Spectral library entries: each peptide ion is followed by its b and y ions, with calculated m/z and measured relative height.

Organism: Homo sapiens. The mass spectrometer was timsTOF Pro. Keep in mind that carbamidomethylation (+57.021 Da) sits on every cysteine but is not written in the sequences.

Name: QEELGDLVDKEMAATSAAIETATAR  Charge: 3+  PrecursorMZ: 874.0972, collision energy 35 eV
[
- (347.204 53%) y3
- (418.241 67%) y4
- (452.248 27%) y9++
- (500.235 52%) b4
- (519.289 42%) y5
- (557.257 13%) b5
- (581.807 27%) y12++
- (628.804 88%) b11++
- (648.331 48%) y6
- (672.284 49%) b6
- (694.324 77%) b12++
- (729.843 66%) b13++
- (761.415 100%) y7
- (785.368 39%) b7
- (832.452 99%) y8
- (859.401 84%) b16++
- (868.928 73%) y17++
- (884.436 6%) b8
- (903.489 46%) y9
- (930.438 97%) b18++
- (986.980 20%) b19++
- (990.521 51%) y10
- (1032.518 58%) y20++
- (1051.502 36%) b20++
- (1061.028 38%) y21++
- (1091.569 31%) y11
- (1102.025 36%) b21++
- (1117.570 46%) y22++
- (1162.606 5%) y12
- (1182.092 51%) y23++
- (1364.684 17%) y14
- (1630.763 20%) b15
]

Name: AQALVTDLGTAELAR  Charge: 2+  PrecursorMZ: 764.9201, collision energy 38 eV
[
- (271.140 77%) b3
- (384.224 67%) b4
- (483.293 20%) b5
- (488.283 24%) y4
- (559.320 31%) y5
- (584.340 33%) b6
- (660.367 47%) y6
- (699.367 46%) b7
- (717.389 85%) y7
- (812.451 45%) b8
- (830.473 65%) y8
- (945.500 98%) y9
- (1046.548 76%) y10
- (1145.616 73%) y11
- (1258.700 21%) y12
- (1329.737 100%) y13
]

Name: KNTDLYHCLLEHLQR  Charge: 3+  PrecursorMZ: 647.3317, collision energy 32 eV
[
- (459.220 75%) b4
- (553.320 65%) y4
- (572.304 40%) b5
- (573.274 82%) b9++
- (603.314 58%) y9++
- (629.816 63%) b10++
- (682.363 61%) y5
- (694.337 100%) b11++
- (735.367 31%) b6
- (741.388 51%) y11++
- (795.447 48%) y6
- (819.409 74%) b13++
- (849.425 63%) y13++
- (872.426 56%) b7
- (906.447 31%) y14++
- (908.531 15%) y7
- (1068.562 74%) y8
- (1205.621 39%) y9
]

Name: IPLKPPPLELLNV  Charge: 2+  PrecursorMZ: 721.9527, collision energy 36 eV
[
- (232.129 64%) y2
- (452.323 100%) b4
- (549.376 65%) b5
- (991.582 31%) y9
- (1098.692 55%) b10
- (1325.819 30%) b12
]

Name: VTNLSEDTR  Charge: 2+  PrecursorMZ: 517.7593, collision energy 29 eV
[
- (276.167 54%) y2
- (428.250 44%) b4
- (520.236 40%) y4
- (607.268 43%) y5
- (720.352 47%) y6
- (834.395 100%) y7
- (860.400 36%) b8
- (935.443 52%) y8
]

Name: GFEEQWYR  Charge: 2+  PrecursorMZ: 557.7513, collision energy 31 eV
[
- (338.182 19%) y2
- (524.262 61%) y3
- (652.320 46%) y4
- (777.320 24%) b6
- (781.363 100%) y5
- (910.405 44%) y6
]

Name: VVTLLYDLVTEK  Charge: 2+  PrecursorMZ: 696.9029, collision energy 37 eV
[
- (377.203 100%) y3
- (476.271 37%) y4
- (589.356 25%) y5
- (689.423 27%) b6
- (704.383 15%) y6
- (867.446 48%) y7
- (980.530 45%) y8
- (1093.614 29%) y9
- (1194.662 33%) y10
]

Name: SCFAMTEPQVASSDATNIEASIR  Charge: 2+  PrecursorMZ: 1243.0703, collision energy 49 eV
[
- (466.175 100%) b4
- (575.315 66%) y5
- (597.216 47%) b5
- (698.264 79%) b6
- (827.306 58%) b7
- (903.489 46%) y8
- (974.527 95%) y9
- (1151.486 40%) b10
- (1263.618 72%) y12
- (1334.655 54%) y13
]

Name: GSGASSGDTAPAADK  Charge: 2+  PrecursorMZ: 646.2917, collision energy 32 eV
[
- (501.267 100%) y5
- (673.352 74%) y7
- (845.400 50%) y9
- (932.432 62%) y10
- (1019.464 37%) y11
- (1147.523 31%) y13
]

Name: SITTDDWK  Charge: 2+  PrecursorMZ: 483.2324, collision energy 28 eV
[
- (333.192 32%) y2
- (448.219 19%) y3
- (563.246 17%) y4
- (664.294 27%) y5
- (765.341 100%) y6
]

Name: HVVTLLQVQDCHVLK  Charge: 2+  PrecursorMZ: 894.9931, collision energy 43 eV
[
- (437.251 100%) b4
- (496.324 66%) y4
- (550.335 44%) b5
- (656.355 46%) y5
- (771.382 71%) y6
- (791.477 37%) b7
- (890.546 21%) b8
- (899.440 63%) y7
- (998.509 41%) y8
- (1126.567 48%) y9
- (1239.651 15%) y10
- (1293.662 26%) b11
- (1453.783 40%) y12
]

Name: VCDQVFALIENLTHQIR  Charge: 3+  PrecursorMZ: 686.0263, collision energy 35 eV
[
- (260.106 45%) b2
- (327.688 78%) y5++
- (375.133 36%) b3
- (416.262 50%) y3
- (503.192 35%) b4
- (505.773 51%) y8++
- (553.320 71%) y4
- (562.315 42%) y9++
- (602.260 6%) b5
- (618.857 66%) y10++
- (654.368 79%) y5
- (654.375 52%) y11++
- (727.909 32%) y12++
- (749.329 75%) b6
- (767.452 57%) y6
- (777.444 52%) y13++
- (820.366 45%) b7
- (841.473 49%) y14++
- (881.495 59%) y7
- (898.986 42%) y15++
- (933.450 36%) b8
- (979.002 100%) y16++
- (1010.538 55%) y8
- (1046.534 30%) b9
- (1123.622 26%) y9
- (1236.706 13%) y10
- (1307.743 24%) y11
- (1454.811 45%) y12
]

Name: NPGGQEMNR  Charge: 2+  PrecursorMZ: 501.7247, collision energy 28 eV
[
- (420.202 36%) y3
- (549.245 44%) y4
- (734.325 28%) y6
- (791.346 100%) y7
- (828.331 45%) b8
- (888.399 15%) y8
]

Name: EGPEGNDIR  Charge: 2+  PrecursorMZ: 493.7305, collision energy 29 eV
[
- (288.203 100%) y2
- (517.273 73%) y4
- (574.294 94%) y5
- (703.337 96%) y6
- (800.390 11%) y7
- (857.411 84%) y8
]